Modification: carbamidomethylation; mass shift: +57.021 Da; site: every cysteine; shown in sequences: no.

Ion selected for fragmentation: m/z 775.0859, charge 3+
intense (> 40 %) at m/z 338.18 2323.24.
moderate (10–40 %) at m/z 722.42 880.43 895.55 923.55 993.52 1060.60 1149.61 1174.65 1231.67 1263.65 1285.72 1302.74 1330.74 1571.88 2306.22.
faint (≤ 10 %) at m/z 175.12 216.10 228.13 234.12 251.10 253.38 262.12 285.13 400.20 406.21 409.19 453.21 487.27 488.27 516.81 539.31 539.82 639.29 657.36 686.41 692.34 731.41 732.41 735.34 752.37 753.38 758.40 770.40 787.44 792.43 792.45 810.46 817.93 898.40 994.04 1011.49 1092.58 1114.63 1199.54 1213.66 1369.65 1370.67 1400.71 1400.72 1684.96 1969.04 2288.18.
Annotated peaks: 175.12 y(1) | 338.18 y(2) | 453.21 y(3) | 539.31 b(4) | 639.29 y(4) | 657.36 b(12)-17^2 | 692.34 y(11)-17^2 | 722.42 b(13)^2 | 735.34 y(5)-17 | 752.37 y(5) | 792.45 b(7)-18 | 810.46 b(7) | 880.43 y(6) | 895.55 a(8) | 923.55 b(8) | 993.52 y(7) | 1060.60 b(9) | 1092.58 y(8) | 1149.61 y(9) | 1174.65 b(10) | 1213.66 b(11)-18 | 1231.67 b(11) | 1263.65 y(10) | 1302.74 a(12) | 1330.74 b(12) | 1400.71 y(11) | 1571.88 b(14) | 1684.96 b(15) | 1969.04 b(17)-17 | 2323.24 p
Top hit: RPWVLASLHNGVIQLWDYR
Assignment confidence: 0.99
Formula: C109H163N31O26
Calculated monoisotopic mass: 2322.2386 Da
Error: -1.2 ppm
Intensity explained: 77%
Protein's organism: Nematostella vectensis
Neutral mass: 2322.236 Da
Order not shown by the fragments: R1-V4, L5-S7

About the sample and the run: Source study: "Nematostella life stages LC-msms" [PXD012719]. The sample originates from Nematostella vectensis. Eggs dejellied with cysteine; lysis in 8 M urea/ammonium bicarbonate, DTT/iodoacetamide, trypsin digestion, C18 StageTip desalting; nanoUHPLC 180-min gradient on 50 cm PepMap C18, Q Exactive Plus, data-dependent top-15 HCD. The digest was prepared with trypsin. The software merged each recognised isotope cluster into one peak at charge 1.